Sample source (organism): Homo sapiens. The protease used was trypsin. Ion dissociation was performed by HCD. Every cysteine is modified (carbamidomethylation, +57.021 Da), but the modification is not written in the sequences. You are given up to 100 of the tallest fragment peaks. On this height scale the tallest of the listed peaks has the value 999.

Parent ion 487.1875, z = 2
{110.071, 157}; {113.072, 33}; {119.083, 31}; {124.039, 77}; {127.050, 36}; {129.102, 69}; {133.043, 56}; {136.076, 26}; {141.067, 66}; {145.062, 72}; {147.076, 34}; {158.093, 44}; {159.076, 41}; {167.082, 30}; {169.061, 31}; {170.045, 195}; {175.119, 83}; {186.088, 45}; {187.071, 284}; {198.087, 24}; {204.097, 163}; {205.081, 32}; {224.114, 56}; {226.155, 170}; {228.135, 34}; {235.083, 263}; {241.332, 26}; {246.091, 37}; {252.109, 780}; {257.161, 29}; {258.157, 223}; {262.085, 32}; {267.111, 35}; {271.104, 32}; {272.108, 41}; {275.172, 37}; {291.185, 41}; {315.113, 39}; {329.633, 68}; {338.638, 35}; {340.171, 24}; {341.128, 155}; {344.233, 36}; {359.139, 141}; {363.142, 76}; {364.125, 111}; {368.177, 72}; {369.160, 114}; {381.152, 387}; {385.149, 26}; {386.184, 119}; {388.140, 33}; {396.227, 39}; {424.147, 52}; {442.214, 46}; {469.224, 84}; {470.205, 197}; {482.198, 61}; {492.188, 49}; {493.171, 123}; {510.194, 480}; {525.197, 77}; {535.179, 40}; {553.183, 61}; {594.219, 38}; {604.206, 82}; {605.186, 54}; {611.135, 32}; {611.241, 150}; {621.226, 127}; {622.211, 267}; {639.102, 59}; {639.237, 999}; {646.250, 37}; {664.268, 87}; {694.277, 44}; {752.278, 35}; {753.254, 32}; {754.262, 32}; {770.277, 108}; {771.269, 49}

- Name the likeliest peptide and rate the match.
  NHEEEMNA (almost certain, 98%)

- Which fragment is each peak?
  110.071: Imm-H, 186.088: y(2)-H2O, 187.071: y(2)-NH3, 204.097: y(2), 224.114: a(2), 235.083: b(2)-NH3, 246.091: internal MN, 252.109: b(2), 267.111: internal HE, 363.142: b(3)-H2O, 364.125: b(3)-NH3, 381.152: b(3), 482.198: a(4), 492.188: b(4)-H2O, 493.171: b(4)-NH3, 510.194: b(4), 525.197: internal HEEE, 611.241: a(5), 621.226: b(5)-H2O, 622.211: b(5)-NH3, 639.237: b(5), 753.254: b(6)-NH3, 770.277: b(6)

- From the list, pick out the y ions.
  y2.